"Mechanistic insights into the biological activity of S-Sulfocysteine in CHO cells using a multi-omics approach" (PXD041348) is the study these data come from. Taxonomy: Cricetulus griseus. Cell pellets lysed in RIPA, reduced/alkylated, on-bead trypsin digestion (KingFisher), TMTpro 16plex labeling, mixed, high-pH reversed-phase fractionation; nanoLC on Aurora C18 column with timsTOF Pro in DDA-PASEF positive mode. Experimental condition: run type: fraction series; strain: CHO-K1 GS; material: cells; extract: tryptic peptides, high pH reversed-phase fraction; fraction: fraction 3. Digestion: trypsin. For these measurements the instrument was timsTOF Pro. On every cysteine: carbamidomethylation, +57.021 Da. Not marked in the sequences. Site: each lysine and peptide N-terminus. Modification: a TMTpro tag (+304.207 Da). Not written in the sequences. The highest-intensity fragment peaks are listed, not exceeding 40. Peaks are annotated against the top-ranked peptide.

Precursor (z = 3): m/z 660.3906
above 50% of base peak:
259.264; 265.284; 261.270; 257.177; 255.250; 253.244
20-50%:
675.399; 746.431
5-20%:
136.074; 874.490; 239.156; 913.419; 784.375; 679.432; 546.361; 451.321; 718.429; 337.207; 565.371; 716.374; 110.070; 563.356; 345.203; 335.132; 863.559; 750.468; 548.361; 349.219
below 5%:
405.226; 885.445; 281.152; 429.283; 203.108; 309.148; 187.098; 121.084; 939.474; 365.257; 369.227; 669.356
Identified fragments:
- 451.321: y1 +K
- 679.432: y3 +DI
- 750.468: y4 +A
- 863.559: y5 +L
- 546.361: b2 +LQ
- 675.399: b3 +E
- 746.431: b4 +A
- 874.490: b5 +Q
Best match: LQEAQLELADIK
Certainty: 90%
Modifications: only the fixed ones; Chemical formula: C76[13C]14H153N17[15N]4O27; Precursor error: -4.9 ppm; Intensity explained: 14%; Precursor neutral mass: 1978.150 Da